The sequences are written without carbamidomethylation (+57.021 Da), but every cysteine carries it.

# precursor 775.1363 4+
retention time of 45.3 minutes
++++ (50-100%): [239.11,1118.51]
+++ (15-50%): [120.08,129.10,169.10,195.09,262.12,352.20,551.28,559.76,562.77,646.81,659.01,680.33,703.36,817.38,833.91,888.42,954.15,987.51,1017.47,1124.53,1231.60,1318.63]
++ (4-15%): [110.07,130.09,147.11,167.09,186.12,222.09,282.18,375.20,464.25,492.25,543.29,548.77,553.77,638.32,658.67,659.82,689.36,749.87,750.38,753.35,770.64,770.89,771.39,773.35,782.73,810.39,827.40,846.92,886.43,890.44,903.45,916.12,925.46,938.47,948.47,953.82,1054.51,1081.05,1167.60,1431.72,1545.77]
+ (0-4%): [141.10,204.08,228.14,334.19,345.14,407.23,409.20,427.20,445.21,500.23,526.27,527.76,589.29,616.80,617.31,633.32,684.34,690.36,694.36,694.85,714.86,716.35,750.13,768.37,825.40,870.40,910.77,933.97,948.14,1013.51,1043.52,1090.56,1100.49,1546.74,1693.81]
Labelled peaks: 147.11 is y1 | 407.23 is y3 | 464.25 is y4 | 551.28 is y5 | 680.33 is y6 | 817.38 is y7 | 409.20 is y7^2 | 888.42 is y8 | 1017.47 is y9 | 1118.51 is y10 | 559.76 is y10^2 | 1231.60 is y11 | 1318.63 is y12 | 659.82 is y12^2 | 1431.72 is y13 | 716.35 is y13^2 | 1545.77 is y14 | 846.92 is y15^2 | 903.45 is y16^2 | 987.51 is y18^2 | 658.67 is y18^3 | 916.12 is y26^3 | 953.82 is y27^3 | 749.87 is y28^4 | 239.11 is b2 | 352.20 is b3 | 638.32 is b6 | 753.35 is b7 | 810.39 is b8 | 938.47 is b9 | 1124.53 is b11 | 562.77 is b11^2 | 646.81 is b13^2 | 703.36 is b14^2 | 833.91 is b16^2 | 890.44 is b17^2 | 933.97 is b18^2 | 694.36 is b20^3 | 129.10 is y1-18 | 130.09 is y1-17 | 870.40 is y8-18 | 500.23 is y9-18^2 | 1100.49 is y10-18 | 1043.52 is y19-17^2 | 334.19 is b3-18 | 492.25 is b5-18 | 553.77 is b11-18^2 | 694.85 is b14-17^2 | 768.37 is b15-17^2 | 825.40 is b16-17^2 | 925.46 is b18-17^2 | 770.64 is precursor-18^4 | 770.89 is precursor-17^4 | 141.10 is internal PA-28 | 169.10 is internal PA | 186.12 is internal GK | 228.14 is internal NL | 262.12 is internal FN | 282.18 is internal PAI | 345.14 is internal TQD | 375.20 is internal IFN | 543.29 is internal PAIFN | 110.07 is imm H | 120.08 is imm F | 659.01 is y18^3 iso1 | 750.13 is y28^4 iso1 | 750.38 is y28^4 iso2 | 954.15 is y27^3 iso1
Candidate: THLGTQDGKGEPAIFNLSITEAHESGPYK (very strong)
Mods: none
Elemental formula: C136H209N37O46
Mass error: +0.3 ppm
Bonds covered: 23 of 28
Protein match: Allergin-1 (MILR1, Q7Z6M3)
Protein positions: 74-102
Protein's organism: Homo sapiens
Measured neutral mass: 3096.516 Da
Residues the ladder does not order: G4-Q6, G10-E11, P12-A13, P27-Y28

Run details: Sample: Homo sapiens. The proteins were cleaved with trypsin. Precursor fragmentation: HCD.